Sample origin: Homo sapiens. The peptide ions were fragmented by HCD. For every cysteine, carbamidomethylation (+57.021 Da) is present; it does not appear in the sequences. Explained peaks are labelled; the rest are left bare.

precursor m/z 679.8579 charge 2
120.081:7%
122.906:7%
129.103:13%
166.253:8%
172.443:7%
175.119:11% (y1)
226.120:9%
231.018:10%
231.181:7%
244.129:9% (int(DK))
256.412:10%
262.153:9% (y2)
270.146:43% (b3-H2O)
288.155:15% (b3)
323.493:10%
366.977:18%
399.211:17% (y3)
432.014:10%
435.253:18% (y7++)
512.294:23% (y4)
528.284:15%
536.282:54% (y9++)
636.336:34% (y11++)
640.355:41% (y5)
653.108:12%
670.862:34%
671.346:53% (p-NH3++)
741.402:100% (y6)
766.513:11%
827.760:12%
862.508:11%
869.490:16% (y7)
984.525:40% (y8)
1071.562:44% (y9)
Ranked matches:
* SSLSDKTQLHSR - confident
Chemical formula: C55H95N19O21
Explained intensity: 71%
Species: Homo sapiens
Residues the ladder does not order: S2-L3